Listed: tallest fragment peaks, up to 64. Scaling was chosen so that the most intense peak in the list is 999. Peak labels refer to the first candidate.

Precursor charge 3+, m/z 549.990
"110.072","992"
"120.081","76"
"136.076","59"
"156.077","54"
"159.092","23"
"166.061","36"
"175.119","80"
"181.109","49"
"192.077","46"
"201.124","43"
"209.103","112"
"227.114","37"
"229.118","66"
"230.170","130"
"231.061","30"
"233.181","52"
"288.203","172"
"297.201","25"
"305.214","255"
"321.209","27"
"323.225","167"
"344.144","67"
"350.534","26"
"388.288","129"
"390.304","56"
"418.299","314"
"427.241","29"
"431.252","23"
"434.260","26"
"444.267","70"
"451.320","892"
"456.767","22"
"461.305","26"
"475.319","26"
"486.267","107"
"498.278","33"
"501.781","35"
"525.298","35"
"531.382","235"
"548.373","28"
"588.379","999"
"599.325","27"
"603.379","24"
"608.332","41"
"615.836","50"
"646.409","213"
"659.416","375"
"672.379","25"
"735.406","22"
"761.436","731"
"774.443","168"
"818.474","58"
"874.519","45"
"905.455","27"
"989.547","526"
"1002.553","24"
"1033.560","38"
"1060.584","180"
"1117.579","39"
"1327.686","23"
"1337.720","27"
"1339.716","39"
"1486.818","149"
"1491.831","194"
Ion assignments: y1 (451.320), y2 (588.379), y3 (659.416), y4 (774.443), y5²⁺ (444.267), y6 (1002.553), y6²⁺ (501.781), y7 (1117.579), y8²⁺ (615.836), b1 (418.299), b2 (531.382), b3 (646.409), b4 (761.436), b5 (874.519), b6 (989.547), b7 (1060.584), b8²⁺ (599.325), a1 (390.304), int AH-CO (181.109), int LD-CO (201.124), int AH (209.103), int LD (229.118), int DD (231.061), int LDD (344.144), imm H (110.072), intact tag (305.214)
Sequences that fit:
#1 (tmtpro)-LLDDLDAHK(tmtpro) (confidence 0.99)
Chemical formula: C61[13C]14H124N14[15N]4O22; Theoretical neutral mass: 1646.9489 Da; Share of listed intensity explained: 75%; Cleavages seen: 8 of 8; From protein: Transforming acidic coiled-coil-containing protein 2 isoform X1 (TACC2, A0A9F5MS03); Measured neutral mass: 1646.948 Da; Cleavage: one end was not made by the enzyme

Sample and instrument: The sample derives from Python bivittatus. Conditions of this sample: material: heart ventricle tissue; mixed: pooled feeding timepoints (TMT multiplex). Proteins were proteolysed with trypsin. Tandem mass spectra were obtained on Q Exactive HF-X. Processing: isotope clusters collapsed and converted to charge 1; other peaks left as measured.